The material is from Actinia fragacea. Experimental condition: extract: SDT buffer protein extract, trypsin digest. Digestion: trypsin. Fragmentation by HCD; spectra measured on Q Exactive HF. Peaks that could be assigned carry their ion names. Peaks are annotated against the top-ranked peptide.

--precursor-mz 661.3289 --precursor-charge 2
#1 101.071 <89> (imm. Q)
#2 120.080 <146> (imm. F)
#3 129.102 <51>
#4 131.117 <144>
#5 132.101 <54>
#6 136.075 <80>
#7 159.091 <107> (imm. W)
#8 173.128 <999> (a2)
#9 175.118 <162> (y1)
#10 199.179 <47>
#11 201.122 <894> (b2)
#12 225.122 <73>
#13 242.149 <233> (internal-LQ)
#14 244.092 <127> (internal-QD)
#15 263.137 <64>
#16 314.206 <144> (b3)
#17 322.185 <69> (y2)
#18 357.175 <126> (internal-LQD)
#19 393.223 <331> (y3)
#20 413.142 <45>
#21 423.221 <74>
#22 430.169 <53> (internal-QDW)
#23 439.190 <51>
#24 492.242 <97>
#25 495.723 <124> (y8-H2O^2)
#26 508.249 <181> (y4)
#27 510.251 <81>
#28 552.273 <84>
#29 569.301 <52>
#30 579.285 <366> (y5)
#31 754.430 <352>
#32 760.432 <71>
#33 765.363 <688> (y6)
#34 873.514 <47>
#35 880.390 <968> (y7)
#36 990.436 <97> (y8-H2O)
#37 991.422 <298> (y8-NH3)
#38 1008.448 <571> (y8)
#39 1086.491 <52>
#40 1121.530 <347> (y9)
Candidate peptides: {"SLLQDWADAFR": 0.99}
Modifications: none
Molecular formula: C60H88N16O18
Intensity explained: 82%
Bonds covered: 9 of 10
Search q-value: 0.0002
From protein: TOM1-like protein 2 isoform X1 (LOC116306054, A0A6P8IXP1)
Precursor neutral mass: 1320.643 Da